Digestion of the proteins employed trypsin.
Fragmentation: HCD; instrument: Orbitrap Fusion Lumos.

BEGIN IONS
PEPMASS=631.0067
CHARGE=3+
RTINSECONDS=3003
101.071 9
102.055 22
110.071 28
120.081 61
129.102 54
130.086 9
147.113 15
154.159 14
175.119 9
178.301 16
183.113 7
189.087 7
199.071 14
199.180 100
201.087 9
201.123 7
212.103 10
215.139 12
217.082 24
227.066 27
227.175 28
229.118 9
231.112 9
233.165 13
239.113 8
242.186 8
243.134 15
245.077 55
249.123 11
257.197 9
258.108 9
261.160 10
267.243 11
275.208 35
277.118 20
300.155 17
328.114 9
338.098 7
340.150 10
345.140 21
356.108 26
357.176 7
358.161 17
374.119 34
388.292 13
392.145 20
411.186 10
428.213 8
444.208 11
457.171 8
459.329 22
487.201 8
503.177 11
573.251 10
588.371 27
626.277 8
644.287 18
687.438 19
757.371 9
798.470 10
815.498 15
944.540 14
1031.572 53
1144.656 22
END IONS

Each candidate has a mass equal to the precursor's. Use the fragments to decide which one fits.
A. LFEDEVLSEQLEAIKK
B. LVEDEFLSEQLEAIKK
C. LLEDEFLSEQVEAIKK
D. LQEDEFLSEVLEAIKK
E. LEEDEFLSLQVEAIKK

C

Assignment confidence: almost certain
Fragment matches:
imm. Q 101.071
imm. E 102.055
imm. F 120.081
y1-H2O 129.102
y1-NH3 130.086
y1 147.113
a2 199.180
b2 227.175
y2-H2O 257.197
y2 275.208
internal-VEA 300.155
internal-LED-H2O 340.150
internal-SEQ 345.140
internal-EDE-H2O 356.108
internal-EQV 357.176
internal-LED 358.161
internal-EDE 374.119
y3 388.292
internal-DEF 392.145
internal-QVEA 428.213
internal-SEQV 444.208
y4 459.329
internal-LEDE 487.201
y5 588.371
y6 687.438
y7-NH3 798.470
y7 815.498
y8 944.540
y9 1031.572
y10 1144.656